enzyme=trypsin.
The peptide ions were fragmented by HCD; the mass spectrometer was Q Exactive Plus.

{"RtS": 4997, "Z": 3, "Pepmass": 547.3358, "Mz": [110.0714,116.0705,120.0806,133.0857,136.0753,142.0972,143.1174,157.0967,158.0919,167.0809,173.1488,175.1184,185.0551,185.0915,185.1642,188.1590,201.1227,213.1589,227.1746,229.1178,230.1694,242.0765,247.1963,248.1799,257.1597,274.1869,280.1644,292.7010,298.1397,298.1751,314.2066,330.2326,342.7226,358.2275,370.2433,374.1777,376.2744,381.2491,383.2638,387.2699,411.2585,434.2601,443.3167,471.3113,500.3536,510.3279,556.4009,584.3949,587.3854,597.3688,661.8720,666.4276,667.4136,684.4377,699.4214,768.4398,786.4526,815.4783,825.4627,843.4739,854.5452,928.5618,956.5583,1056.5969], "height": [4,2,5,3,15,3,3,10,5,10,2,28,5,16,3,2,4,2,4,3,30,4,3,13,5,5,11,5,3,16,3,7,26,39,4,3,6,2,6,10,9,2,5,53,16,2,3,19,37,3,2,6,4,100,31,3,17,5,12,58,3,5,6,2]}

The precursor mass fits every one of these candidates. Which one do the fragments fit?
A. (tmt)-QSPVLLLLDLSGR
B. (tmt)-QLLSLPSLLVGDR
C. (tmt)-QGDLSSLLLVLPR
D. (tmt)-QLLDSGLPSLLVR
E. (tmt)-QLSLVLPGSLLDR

Which one? D, (tmt)-QLLDSGLPSLLVR.

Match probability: 0.99
Interpreted peaks: 175.12 [y1]; 274.19 [y2]; 387.27 [y3]; 500.35 [y4]; 587.39 [y5]; 684.44 [y6]; 342.72 [y6++]; 854.55 [y8]; 1056.60 [y10]; 358.23 [b1]; 471.31 [b2]; 584.39 [b3]; 699.42 [b4]; 786.45 [b5]; 843.47 [b6]; 956.56 [b7]; 158.09 [y1-NH3]; 257.16 [y2-NH3]; 370.24 [y3-NH3]; 666.43 [y6-H2O]; 667.41 [y6-NH3]; 768.44 [b5-H2O]; 825.46 [b6-H2O]; 330.23 [a1]; 443.32 [a2]; 556.40 [a3]; 815.48 [a6]; 928.56 [a7]; 157.10 [internal PS-CO]; 167.08 [internal PS-H2O]; 185.09 [internal PS]; 185.16 [internal LV-CO]; 201.12 [internal SL]; 213.16 [internal LV]; 227.17 [internal LL]; 229.12 [internal LD]; 280.16 [internal LPS-H2O]; 298.18 [internal LPS]; 314.21 [internal SLL]; 411.26 [internal LPSL]; 510.33 [internal PSLLV]; 230.17 [whole tag]